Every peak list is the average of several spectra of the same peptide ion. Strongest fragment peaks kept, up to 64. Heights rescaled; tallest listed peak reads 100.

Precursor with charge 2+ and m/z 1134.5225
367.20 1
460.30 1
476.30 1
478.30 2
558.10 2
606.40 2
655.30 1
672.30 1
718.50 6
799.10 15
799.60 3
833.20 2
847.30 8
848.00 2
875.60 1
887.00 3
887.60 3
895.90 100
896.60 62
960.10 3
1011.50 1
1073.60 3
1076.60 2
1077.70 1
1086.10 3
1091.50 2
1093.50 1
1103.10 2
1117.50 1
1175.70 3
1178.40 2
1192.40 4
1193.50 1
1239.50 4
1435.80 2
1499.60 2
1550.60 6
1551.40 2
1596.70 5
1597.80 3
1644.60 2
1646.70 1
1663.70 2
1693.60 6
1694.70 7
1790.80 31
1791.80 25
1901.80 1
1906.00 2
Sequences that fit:
* DM(ox)SQPPPPYYTAADIELSEK: confident
Mods: oxidation on M2
Molecular formula: C100H150N22O36S
Cleavages seen: 10 of 19
Source protein: UPF0659 protein C216.03 (SPBC216.03, Q9Y7K0)
Residues: 121-140
Taxon: Schizosaccharomyces pombe
Residues the ladder does not order: D1-S3, P8-Y9, T11-A13, E16-K20
Ions assigned:
367.20 1 unknown
460.30 1 unknown
476.30 1 unknown
478.30 2 unknown
558.10 2 b5-NH3
606.40 2 unknown
655.30 1 unknown
672.30 1 unknown
718.50 6 y6
799.10 15 y14++
799.60 3 unknown
833.20 2 y7
847.30 8 y15++
848.00 2 unknown
875.60 1 unknown
887.00 3 y16-H2O++
887.60 3 unknown
895.90 100 y16++
896.60 62 unknown
960.10 3 y17++
1011.50 1 unknown
1073.60 3 unknown
1076.60 2 y10
1077.70 1 y10 iso1
1086.10 3 unknown
1091.50 2 unknown
1093.50 1 unknown
1103.10 2 unknown
1117.50 1 unknown
1175.70 3 unknown
1178.40 2 unknown
1192.40 4 b10
1193.50 1 b10 iso1
1239.50 4 y11
1435.80 2 unknown
1499.60 2 y13
1550.60 6 b14
1551.40 2 b14 iso1
1596.70 5 y14
1597.80 3 y14 iso1
1644.60 2 unknown
1646.70 1 unknown
1663.70 2 b15
1693.60 6 unknown
1694.70 7 unknown
1790.80 31 y16
1791.80 25 y16 iso1
1901.80 1 y17-NH3
1906.00 2 unknown

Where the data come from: Derived from Schizosaccharomyces pombe. Peptide fragmentation: CID. Low-resolution MS/MS; allow 0.5 m/z on fragment masses.